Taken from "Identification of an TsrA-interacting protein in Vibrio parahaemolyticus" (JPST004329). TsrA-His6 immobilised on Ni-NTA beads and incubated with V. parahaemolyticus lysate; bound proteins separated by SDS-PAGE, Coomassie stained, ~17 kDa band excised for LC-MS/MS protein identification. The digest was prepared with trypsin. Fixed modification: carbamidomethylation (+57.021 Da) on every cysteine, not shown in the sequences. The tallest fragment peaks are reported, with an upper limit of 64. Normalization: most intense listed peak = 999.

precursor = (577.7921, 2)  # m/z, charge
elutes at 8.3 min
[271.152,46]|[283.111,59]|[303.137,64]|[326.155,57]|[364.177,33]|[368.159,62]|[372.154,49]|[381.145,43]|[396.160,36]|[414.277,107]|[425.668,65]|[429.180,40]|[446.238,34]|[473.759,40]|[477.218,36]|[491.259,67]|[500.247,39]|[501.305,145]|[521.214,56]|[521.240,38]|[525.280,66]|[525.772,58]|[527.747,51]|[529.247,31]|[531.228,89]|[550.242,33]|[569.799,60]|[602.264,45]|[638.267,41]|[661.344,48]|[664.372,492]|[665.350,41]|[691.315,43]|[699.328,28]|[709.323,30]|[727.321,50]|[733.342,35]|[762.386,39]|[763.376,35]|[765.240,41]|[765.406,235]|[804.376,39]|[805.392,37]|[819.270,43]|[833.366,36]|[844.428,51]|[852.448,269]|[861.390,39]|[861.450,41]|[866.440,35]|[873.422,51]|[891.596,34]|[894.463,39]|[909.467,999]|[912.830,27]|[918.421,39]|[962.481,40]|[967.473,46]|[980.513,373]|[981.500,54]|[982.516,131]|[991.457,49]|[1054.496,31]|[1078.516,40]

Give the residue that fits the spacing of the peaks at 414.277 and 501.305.
The gap is 87.028, which matches serine (S), residue mass 87.032.

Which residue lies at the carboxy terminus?
Lysine (K).

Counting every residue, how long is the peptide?
12 amino acid residues.

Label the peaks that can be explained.
- 414.277: y4
- 501.305: y5 +S
- 664.372: y6 +Y
- 765.406: y7 +T
- 852.448: y8 +S
- 909.467: y9 +G
- 980.513: y10 +A
- 446.238: y9-H2O 2+
- 962.481: y10-H2O
- 372.154: b5-H2O

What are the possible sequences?
SSAGSTYSAPVK, firm

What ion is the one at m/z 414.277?
The signal at m/z 414.277 is annotated y4: the last 4 residues (APVK), charge 1+.